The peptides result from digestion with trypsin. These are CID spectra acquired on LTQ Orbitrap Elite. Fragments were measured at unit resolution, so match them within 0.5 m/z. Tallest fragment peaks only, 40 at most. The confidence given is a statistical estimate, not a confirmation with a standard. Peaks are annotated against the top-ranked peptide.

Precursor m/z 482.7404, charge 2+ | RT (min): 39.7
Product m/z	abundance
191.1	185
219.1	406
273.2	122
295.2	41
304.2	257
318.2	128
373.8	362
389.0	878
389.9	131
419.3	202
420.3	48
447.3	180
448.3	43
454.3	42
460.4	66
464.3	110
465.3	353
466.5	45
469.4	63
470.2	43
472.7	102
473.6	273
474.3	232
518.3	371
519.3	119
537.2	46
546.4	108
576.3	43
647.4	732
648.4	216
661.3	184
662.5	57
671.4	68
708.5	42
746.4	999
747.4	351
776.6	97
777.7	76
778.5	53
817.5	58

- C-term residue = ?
  R, that is, arginine.

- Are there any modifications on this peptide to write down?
  Nope.

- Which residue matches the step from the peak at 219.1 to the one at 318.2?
  Between the peaks lies a gap of 99.1, matching valine (V), for which the residue mass is 99.1.

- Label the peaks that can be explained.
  [(304.2, "y2 +ER"), (419.3, "y3 +D"), (518.3, "y4 +V"), (647.4, "y5 +E"), (746.4, "y6 +V"), (373.8, "y6(2+)"), (817.5, "y7 +A"), (219.1, "b2 +FA"), (318.2, "b3 +V"), (447.3, "b4 +E"), (546.4, "b5 +V"), (661.3, "b6 +D"), (191.1, "a2"), (420.3, "y3 iso1"), (448.3, "b4 iso1"), (519.3, "y4 iso1"), (648.4, "y5 iso1"), (662.5, "b6 iso1"), (747.4, "y6 iso1")]

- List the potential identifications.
  FAVEVDER, very strong

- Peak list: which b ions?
  b2, b3, b4, b5 and b6.

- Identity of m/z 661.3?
  That peak, m/z 661.3, is b6: the first 6 residues (FAVEVD), charge 1+.

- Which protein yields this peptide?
  Ion-translocating oxidoreductase complex subunit B (rnfB, A0AAX3GXE2), residues 28 to 35.